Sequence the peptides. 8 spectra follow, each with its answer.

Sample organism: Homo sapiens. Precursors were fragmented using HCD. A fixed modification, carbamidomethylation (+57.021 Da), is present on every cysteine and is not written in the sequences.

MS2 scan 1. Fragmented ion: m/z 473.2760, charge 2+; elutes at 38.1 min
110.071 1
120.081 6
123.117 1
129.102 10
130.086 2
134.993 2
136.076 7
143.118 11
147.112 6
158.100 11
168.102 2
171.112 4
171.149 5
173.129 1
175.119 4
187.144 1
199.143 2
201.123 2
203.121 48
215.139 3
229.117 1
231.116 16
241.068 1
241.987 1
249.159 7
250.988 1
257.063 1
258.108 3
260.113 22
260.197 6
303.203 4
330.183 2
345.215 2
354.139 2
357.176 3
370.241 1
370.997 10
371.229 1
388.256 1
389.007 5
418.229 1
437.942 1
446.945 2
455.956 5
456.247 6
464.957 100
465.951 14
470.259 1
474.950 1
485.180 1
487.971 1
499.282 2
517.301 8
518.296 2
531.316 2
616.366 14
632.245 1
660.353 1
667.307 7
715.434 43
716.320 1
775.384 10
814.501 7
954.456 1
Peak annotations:
129.102  y1-H2O+
130.086  y1-NH3+
147.112  y1+
203.121  a2+
231.116  b2+
260.197  y2+
330.183  b3+
357.176  int VEQ
371.229  y3-NH3+
388.256  y3+
456.247  int VVEQ
470.259  int VEQI
499.282  y4-H2O+
517.301  y4+
616.366  y5+
715.434  y6+
814.501  y7+
ID: MVVVEQIK [99%]
PTMs: none | Molecular formula: C42H76N10O12S | Residues the ladder does not order: none

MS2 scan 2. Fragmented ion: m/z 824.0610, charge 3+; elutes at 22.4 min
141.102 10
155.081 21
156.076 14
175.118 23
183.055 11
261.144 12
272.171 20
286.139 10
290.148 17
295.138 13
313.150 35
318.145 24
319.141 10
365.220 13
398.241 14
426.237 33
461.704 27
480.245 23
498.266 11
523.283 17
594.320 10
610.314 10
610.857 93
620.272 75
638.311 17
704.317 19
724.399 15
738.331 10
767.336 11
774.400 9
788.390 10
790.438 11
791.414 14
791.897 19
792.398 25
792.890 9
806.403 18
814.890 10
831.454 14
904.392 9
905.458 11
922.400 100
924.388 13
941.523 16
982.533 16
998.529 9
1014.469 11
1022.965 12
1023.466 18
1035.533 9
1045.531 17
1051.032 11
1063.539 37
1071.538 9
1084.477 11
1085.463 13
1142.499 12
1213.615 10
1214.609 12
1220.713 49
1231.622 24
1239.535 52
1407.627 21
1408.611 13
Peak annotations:
155.081  int PG
156.076  y1+
286.139  int K(ac)D
295.138  b3-H2O+
313.150  b3+
318.145  int PGY
319.141  y2+
365.220  int PPK(ac)
398.241  a4+
426.237  b4+
461.704  y7++
480.245  int PPK(ac)D
523.283  b5+
620.272  y10++
638.311  int PPK(ac)DGT
704.317  y12++
738.331  y5+
767.336  int PSYQQY
790.438  b7+
814.890  b16-NH3++
904.392  y7-H2O+
905.458  b8+
922.400  y7+
1014.469  y18-NH3++
1022.965  y18++
1023.466  y18++ 13C
1045.531  b10-H2O+
1063.539  b10+
1085.463  y8+
1142.499  y9+
1213.615  b12-H2O+
1214.609  b12-NH3+
1231.622  b12+
1239.535  y10+
1407.627  y12+
ID: PSQLPPK(ac)DGTPAPGYPSYQQYH [99%]
PTMs: acetylation on K7 | Molecular formula: C113H160N28O35 | Residues the ladder does not order: P1-Q3, P6-K7, G9-T10, P11-A12, P16-S17, Y18-Q20

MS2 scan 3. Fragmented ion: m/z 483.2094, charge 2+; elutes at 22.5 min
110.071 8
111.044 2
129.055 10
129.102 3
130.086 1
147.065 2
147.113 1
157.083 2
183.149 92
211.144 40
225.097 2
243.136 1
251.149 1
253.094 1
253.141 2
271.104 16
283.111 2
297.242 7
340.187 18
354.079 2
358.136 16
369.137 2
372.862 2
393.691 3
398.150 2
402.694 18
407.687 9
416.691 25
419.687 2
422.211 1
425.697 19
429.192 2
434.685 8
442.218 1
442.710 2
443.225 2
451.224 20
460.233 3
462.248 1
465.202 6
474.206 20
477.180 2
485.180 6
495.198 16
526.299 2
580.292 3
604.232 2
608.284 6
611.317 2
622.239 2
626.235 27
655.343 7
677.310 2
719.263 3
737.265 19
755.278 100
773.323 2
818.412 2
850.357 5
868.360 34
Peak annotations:
110.071  imm. H
183.149  a2+
211.144  b2+
225.097  int HS
243.136  int IE
253.094  y2-H2O+
271.104  y2+
340.187  b3+
358.136  y3+
369.137  y6-H2O++
398.150  int EMH
407.687  b7-H2O++
416.691  b7++
434.685  y7++
474.206  prec-H2O++
477.180  y4-H2O+
485.180  int EMHS
495.198  y4+
580.292  a5+
608.284  b5+
626.235  y5+
677.310  b6-H2O+
737.265  y6-H2O+
755.278  y6+
850.357  y7-H2O+
868.360  y7+
ID: PIEMHSHD [99%]
PTMs: none | Molecular formula: C40H60N12O14S | Residues the ladder does not order: none

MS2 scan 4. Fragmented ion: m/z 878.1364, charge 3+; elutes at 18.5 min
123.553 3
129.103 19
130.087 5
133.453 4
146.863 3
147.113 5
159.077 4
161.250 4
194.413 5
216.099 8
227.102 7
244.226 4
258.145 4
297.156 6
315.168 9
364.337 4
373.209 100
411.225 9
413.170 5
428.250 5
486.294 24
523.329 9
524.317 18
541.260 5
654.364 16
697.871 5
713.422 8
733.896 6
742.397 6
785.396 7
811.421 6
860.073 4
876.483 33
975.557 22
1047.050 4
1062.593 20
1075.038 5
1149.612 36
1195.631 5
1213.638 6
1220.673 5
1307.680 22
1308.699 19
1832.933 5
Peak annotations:
129.103  y1-H2O+
130.087  y1-NH3+
147.113  y1+
159.077  int SA
216.099  b2+
227.102  int PE
258.145  y2-H2O+
297.156  b3-H2O+
315.168  b3+
373.209  y3+
411.225  b4-NH3+
413.170  int PDAE
428.250  b4+
486.294  y4+
523.329  b5-H2O+
524.317  b5-NH3+
654.364  b6-H2O+
697.871  b13-H2O++
713.422  y6+
733.896  b14-NH3++
742.397  b14++
876.483  y7+
975.557  y8+
1062.593  y9+
1149.612  y10+
1220.673  y11+
1307.680  y12+
1308.699  b12-NH3+
1832.933  y17+
ID: QSVLLMKPDAELSASSVYNLLPEK [99%]
PTMs: none | Molecular formula: C117H194N28O38S | Residues the ladder does not order: Q1-S2, L5-K7, P8-L12, N19-L20, P22-E23

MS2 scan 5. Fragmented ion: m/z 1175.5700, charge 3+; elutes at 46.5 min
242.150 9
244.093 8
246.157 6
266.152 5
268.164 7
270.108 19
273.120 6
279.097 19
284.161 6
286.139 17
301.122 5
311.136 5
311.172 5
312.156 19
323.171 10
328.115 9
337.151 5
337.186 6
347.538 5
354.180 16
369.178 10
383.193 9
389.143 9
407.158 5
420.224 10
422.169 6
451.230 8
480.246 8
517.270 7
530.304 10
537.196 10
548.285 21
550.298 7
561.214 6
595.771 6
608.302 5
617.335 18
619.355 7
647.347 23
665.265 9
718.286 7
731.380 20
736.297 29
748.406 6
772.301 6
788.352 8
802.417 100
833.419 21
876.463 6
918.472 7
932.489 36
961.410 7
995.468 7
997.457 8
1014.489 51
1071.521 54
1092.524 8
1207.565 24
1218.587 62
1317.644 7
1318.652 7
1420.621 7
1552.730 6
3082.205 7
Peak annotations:
242.150  int GLA
246.157  y2+
270.108  int GDP
273.120  int ANS
286.139  b3+
312.156  int PDV
323.171  int PPQ
328.115  int DDP
354.180  int PQQ
369.178  int PDVG
383.193  b4+
420.224  int PPPQ
451.230  int PPQQ
480.246  b5+
530.304  y5+
548.285  int PPPQQ
550.298  int PPQQV
617.335  y6+
647.347  int PPPQQV
731.380  y7+
802.417  y8+
833.419  b8+
932.489  b9+
997.457  y10-NH3+
1014.489  y10+
1071.521  y11+
1218.587  y12+
1317.644  y13+
1318.652  y13+ 13C
ID: LGDPPPQQVTQTDDPDVGLAYVFGPDANSGQVAR [90%]
PTMs: none | Molecular formula: C153H234N42O54 | Residues the ladder does not order: L1-D3, P6-Q8, T10-Y21, P25-D26, G30-V32, A33-R34

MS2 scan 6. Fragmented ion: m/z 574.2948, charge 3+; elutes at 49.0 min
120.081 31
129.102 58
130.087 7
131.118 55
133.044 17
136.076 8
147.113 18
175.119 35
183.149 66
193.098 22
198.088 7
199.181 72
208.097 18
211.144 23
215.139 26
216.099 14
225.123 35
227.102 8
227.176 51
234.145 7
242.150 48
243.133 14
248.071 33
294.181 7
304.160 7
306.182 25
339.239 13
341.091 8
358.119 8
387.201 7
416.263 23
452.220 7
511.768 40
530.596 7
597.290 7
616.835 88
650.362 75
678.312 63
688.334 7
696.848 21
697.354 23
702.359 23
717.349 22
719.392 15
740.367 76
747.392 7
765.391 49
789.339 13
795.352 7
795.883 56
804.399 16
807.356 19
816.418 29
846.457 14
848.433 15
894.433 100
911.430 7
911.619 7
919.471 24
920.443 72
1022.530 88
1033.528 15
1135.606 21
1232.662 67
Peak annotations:
120.081  imm. F
133.044  imm. C(cam)
175.119  y1+
183.149  int PI-CO
198.088  int QS-H2O
211.144  int PI
216.099  int QS
225.123  b2-NH3+
242.150  b2+
248.071  int SC
339.239  int PIK
416.263  y3+
511.768  y8++
616.835  y10++
650.362  y5+
688.334  y11-NH3++
696.848  y11++
697.354  y11++ 13C
740.367  y12++
765.391  y6+
795.883  y13-NH3++
804.399  y13++
894.433  y7+
1022.530  y8+
1135.606  y9+
1232.662  y10+
ID: LQSCPIKEDSFLQR [99%]
PTMs: only the fixed ones | Molecular formula: C74H121N21O24S | Residues the ladder does not order: S10-F11, L12-Q13

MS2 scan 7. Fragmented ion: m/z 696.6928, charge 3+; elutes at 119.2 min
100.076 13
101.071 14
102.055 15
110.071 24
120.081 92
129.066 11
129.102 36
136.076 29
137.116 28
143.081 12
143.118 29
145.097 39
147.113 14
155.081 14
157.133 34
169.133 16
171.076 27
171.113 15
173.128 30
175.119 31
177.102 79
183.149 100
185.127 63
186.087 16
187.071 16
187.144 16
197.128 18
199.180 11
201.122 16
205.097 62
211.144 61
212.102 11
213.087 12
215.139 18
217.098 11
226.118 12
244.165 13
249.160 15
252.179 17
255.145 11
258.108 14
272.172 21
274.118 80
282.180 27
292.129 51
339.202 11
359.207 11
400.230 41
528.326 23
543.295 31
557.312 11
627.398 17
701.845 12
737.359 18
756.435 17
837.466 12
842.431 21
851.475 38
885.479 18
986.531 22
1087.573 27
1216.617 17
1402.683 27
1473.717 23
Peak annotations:
101.071  int AG-CO
102.055  imm. E
120.081  imm. F
129.066  int AG
157.133  int LA-CO
173.128  int SI-CO
175.119  y1+
177.102  a2+
183.149  int IP-CO
185.127  int LA
187.071  int GE
201.122  int SI
205.097  b2+
211.144  int IP
226.118  int GAP
255.145  y2-NH3+
258.108  int AGE
272.172  y2+
274.118  b3-H2O+
282.180  int PLA
292.129  b3+
339.202  int PLAG
400.230  y4+
528.326  y5+
627.398  y6+
701.845  y13++
737.359  y14++
756.435  y7+
842.431  y16++
885.479  y8+
986.531  y9+
1087.573  y10+
1216.617  y11+
1402.683  y13+
1473.717  y14+
ID: GFSIPLAGEETTEEVKGAPR [99%]
PTMs: none | Molecular formula: C91H146N24O32 | Residues the ladder does not order: G1-F2, P5-L6, G8-E9, G17-A18

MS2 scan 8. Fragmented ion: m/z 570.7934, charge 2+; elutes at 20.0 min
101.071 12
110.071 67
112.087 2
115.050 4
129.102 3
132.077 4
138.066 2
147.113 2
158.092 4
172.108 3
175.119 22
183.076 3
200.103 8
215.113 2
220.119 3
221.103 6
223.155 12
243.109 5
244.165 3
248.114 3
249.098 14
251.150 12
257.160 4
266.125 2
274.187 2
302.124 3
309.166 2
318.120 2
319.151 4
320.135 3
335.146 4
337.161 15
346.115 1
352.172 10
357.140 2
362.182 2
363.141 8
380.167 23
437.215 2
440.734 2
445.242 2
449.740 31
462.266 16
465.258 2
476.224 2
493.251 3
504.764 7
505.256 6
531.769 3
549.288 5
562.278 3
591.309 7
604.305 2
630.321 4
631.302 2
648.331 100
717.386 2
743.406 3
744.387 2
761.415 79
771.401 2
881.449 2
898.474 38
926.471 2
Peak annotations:
101.071  imm. Q
110.071  imm. H
112.087  imm. R-NH3
115.050  b1+
158.092  y1-NH3+
175.119  y1+
215.113  a2+
223.155  int HL-CO
243.109  b2+
251.150  int HL
257.160  y2-NH3+
266.125  int QH
274.187  y2+
352.172  a3+
363.141  b3-NH3+
380.167  b3+
437.215  int HLGE
440.734  y8-H2O++
445.242  y4-NH3+
449.740  y8++
462.266  y4+
465.258  a4+
476.224  b4-NH3+
493.251  b4+
504.764  y9-H2O++
505.256  y9-NH3++
562.278  prec-NH3++
591.309  y5+
630.321  y6-H2O+
631.302  y6-NH3+
648.331  y6+
743.406  y7-H2O+
744.387  y7-NH3+
761.415  y7+
881.449  y8-NH3+
898.474  y8+
ID: (carb)-AQHLGESTVR [99%]
PTMs: carbamylation on the N-terminus | Molecular formula: C46H77N17O17 | Residues the ladder does not order: S7-T8